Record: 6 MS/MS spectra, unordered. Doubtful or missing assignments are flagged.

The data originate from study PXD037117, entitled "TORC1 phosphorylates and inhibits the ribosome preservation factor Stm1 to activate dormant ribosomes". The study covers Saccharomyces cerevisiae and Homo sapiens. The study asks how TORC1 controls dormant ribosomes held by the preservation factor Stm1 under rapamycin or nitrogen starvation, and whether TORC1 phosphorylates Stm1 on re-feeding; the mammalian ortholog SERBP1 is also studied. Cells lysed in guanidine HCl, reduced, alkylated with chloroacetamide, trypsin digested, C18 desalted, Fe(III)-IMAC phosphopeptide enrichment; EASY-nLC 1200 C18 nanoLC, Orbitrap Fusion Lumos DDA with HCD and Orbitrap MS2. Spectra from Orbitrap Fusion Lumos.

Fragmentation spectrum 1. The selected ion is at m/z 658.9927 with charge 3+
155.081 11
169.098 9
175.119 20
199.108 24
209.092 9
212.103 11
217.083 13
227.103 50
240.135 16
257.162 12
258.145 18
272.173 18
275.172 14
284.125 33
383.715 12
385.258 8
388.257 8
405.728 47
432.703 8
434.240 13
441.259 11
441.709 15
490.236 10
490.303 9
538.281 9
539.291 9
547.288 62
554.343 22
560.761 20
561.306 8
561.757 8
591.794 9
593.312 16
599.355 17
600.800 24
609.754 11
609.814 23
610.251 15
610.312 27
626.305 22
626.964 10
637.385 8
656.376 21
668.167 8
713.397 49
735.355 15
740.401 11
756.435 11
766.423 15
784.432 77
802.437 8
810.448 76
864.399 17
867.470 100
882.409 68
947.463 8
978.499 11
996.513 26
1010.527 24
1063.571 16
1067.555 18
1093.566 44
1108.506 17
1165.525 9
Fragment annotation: 275.17 is y(2) +QK, 388.26 is y(3) +I, 599.36 is y(5) +PN, 656.38 is y(6) +G, 713.40 is y(7) +G, 810.45 is y(8) +P, 405.73 is y(8)^2+, 867.47 is y(9) +G, 434.24 is y(9)^2+, 996.51 is y(10) +E, 1093.57 is y(11) +P, 547.29 is y(11)^2+, 882.41 is b(7), 441.71 is b(7)^2+, 490.24 is b(8)^2+ +P, 1108.51 is b(9) +E, 1165.53 is b(10) +G, 257.16 is y(2)-H2O, 258.15 is y(2)-NH3, 978.50 is y(10)-H2O, 538.28 is y(11)-H2O^2+, 441.26 is b(4)-H3PO4, 554.34 is b(5)-H3PO4, 735.36 is b(6)-H2O, 784.43 is b(7)-H3PO4, 864.40 is b(7)-H2O, 432.70 is b(7)-H2O^2+, 1010.53 is b(9)-H3PO4, 1067.56 is b(10)-H3PO4, 155.08 is internal GP, 199.11 is internal EP-CO, 209.09 is internal EP-H2O, 212.10 is internal PN, 227.10 is internal EP, 284.13 is internal PEG
Potential peptides:
1) KRSS(+79.97)ITEPEGPGGPNIQK [55%]
2) KRS(+79.97)SITEPEGPGGPNIQK [45%]
The fragments leave the site open.

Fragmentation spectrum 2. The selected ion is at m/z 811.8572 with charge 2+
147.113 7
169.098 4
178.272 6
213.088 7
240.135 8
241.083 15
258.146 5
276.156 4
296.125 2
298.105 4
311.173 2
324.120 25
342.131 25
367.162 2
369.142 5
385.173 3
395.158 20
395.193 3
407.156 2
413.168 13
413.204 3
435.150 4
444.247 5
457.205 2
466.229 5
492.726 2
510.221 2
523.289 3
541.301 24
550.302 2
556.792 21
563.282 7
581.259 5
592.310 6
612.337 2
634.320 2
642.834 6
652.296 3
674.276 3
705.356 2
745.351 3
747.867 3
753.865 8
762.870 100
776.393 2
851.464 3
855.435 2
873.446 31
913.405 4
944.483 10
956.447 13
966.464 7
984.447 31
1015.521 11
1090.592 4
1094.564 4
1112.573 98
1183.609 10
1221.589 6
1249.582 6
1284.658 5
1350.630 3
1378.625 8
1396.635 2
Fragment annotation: none
Potential peptides: no confident match

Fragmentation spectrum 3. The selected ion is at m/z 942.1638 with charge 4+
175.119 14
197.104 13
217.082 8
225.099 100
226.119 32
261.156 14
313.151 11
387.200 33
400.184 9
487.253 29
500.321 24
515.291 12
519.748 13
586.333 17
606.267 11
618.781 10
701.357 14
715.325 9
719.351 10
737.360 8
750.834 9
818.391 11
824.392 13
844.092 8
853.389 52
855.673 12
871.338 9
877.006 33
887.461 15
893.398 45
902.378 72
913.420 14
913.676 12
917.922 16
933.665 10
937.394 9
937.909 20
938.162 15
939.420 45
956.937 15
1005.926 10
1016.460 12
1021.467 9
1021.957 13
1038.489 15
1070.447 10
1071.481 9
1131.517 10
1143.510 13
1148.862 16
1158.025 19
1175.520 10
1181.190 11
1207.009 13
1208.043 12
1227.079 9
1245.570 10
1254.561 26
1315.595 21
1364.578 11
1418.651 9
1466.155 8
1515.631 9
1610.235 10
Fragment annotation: none
Potential peptides: unassigned

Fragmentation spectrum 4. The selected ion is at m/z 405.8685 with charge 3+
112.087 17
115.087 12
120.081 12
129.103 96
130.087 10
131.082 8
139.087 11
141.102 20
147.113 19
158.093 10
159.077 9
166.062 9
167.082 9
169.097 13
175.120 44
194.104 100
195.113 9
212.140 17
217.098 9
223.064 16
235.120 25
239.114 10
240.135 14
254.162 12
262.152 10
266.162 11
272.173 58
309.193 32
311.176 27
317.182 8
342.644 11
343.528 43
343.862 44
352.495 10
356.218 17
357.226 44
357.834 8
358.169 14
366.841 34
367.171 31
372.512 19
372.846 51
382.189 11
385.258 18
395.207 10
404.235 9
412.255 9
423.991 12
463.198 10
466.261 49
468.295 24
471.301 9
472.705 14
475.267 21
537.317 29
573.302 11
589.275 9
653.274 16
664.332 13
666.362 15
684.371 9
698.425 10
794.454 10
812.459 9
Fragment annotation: 175.12 is y(1) +R, 272.17 is y(2) +P, 385.26 is y(3) +L, 382.19 is y(9)^3+, 169.10 is b(2) +AP, 158.09 is y(1)-NH3, 254.16 is y(2)-H2O, 468.30 is y(4)-H3PO4, 684.37 is y(6)-H3PO4, 812.46 is y(7)-H3PO4, 475.27 is y(8)-H3PO4^2+, 141.10 is a(2), 395.21 is internal HKE, 112.09 is Imm-R-NH3
Potential peptides:
1) APHKEST(+79.97)LPR [65%]
2) APHKES(+79.97)TLPR [30%]
The fragments leave the site open.

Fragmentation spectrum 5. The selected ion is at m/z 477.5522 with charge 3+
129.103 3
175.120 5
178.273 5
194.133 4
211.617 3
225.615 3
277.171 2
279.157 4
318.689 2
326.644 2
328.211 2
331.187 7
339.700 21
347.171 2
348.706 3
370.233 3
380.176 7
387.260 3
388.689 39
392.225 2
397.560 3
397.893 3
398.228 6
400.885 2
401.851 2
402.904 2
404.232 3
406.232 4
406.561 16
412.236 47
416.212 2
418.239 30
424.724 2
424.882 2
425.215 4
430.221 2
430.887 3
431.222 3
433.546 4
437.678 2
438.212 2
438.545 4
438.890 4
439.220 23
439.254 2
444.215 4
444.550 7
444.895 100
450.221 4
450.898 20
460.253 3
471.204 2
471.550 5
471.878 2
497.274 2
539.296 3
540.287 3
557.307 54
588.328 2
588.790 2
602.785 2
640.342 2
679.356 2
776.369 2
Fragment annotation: 175.12 is y(1) +R, 460.25 is y(4) +PTS, 557.31 is y(5) +P, 279.16 is y(5)^2+, 370.23 is b(3) +RGR, 347.17 is b(5)^2+ +S(+79.97)R, 437.68 is b(6)^2+ +T(+79.97), 539.30 is y(5)-H2O, 640.34 is y(6)-H3PO4, 588.79 is y(10)-H3PO4^2+, 439.25 is b(4)-H3PO4, 776.37 is b(6)-H3PO4, 388.69 is b(6)-H3PO4^2+, 444.90 is precursor-H3PO4^3+, 471.55 is precursor-H2O^3+, 471.88 is precursor-NH3^3+
Potential peptides:
1) RGRS(+79.97)RT(+79.97)PPTSR [99%]

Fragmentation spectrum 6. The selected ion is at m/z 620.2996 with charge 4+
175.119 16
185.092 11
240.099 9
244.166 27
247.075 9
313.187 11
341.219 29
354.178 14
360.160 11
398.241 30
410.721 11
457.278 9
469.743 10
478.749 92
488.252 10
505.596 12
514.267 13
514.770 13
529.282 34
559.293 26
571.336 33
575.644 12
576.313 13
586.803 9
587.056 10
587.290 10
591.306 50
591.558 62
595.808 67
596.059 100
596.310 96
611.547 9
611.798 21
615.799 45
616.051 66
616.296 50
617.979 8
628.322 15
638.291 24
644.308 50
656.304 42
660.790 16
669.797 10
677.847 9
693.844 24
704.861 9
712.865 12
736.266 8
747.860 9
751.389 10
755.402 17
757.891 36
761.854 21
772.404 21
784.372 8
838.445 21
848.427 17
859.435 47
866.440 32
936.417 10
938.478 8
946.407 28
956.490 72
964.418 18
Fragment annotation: 244.17 is y(2) +PK, 341.22 is y(3) +P, 398.24 is y(4) +G, 529.28 is y(5) +M, 644.31 is y(6) +D, 772.40 is y(7) +K, 859.44 is y(8) +S, 956.49 is y(9) +P, 478.75 is y(9)^2+, 514.27 is y(10)^2+ +A, 628.32 is y(12)^2+ +DL, 693.84 is y(13)^2+ +M, 757.89 is y(14)^2+ +K, 505.60 is y(14)^3+, 575.64 is y(16)^3+ +PI, 964.42 is b(8), 669.80 is b(11)^2+ +KMD, 761.85 is b(13)^2+ +LA, 938.48 is y(9)-H2O, 469.74 is y(9)-H2O^2+, 656.30 is b(6)-H3PO4, 736.27 is b(6)-H2O, 866.44 is b(8)-H3PO4, 946.41 is b(8)-H2O, 660.79 is b(11)-H2O^2+, 712.87 is b(13)-H3PO4^2+, 936.42 is a(8), 595.81 is precursor-H3PO4^4+, 615.80 is precursor-H2O^4+, 616.05 is precursor-NH3^4+, 185.09 is internal PS, 247.08 is internal MD, 313.19 is internal PSK, 360.16 is internal MDL, 488.25 is internal IKMD, 514.77 is y(10)^2+ 13C, 596.06 is precursor-H3PO4^4+ 13C, 596.31 is precursor-H3PO4^4+ 13C2, 616.30 is precursor-NH3^4+ 13C
Potential peptides:
1) ETERAS(+79.97)PIKMDLAPSKDMGPPK [90%]
2) ET(+79.97)ERASPIKMDLAPSKDMGPPK [5%]
The fragments leave the site open.